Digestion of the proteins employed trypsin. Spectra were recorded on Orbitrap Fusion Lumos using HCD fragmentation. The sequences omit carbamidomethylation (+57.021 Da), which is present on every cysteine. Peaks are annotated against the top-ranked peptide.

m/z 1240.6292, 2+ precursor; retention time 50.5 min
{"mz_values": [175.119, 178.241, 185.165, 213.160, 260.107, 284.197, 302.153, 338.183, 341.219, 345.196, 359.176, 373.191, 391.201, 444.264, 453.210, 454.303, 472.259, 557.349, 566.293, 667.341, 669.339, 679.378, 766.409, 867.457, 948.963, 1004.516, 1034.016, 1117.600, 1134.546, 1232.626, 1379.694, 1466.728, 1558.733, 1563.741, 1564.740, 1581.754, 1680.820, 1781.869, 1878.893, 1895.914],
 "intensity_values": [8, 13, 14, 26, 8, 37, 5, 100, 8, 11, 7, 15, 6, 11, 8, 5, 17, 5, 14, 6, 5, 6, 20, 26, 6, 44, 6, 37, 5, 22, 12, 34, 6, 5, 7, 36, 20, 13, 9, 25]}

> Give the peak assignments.
y1 +R (175.119) | y2 +Y (338.183) | y3 +D (453.210) | y4 +L (566.293) | y5 +I (679.378) | y6 +S (766.409) | y7 +T (867.457) | y8 +H (1004.516) | y9 +I (1117.600) | y10 +D (1232.626) | y11 +F (1379.694) | y12 +S (1466.728) | y13 +D (1581.754) | y14 +V (1680.820) | y15 +T (1781.869) | y16 +N (1895.914) | y20 2+ (1134.546) | b2 +IV (213.160) | b3 +A (284.197) | b5 +MG (472.259) | y13-H2O (1563.741) | y13-NH3 (1564.740) | y16-NH3 (1878.893) | a2 (185.165) | a5 (444.264) | int. AMG (260.107) | int. VAM (302.153) | int. VAMG (359.176) | int. AMGI (373.191)

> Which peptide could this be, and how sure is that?
IVAMGINTVDSFDIHTSILDYR 99%

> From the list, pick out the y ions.
y1, y2, y3, y4, y5, y6, y7, y8, y9, y10, y11, y12, y13, y14, y15, y16 and y20.

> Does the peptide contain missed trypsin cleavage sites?
No.

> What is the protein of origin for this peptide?
Meso-diaminopimelate D-dehydrogenase (CLI71_10825, A0A0S3UJ72), residues 80 to 101.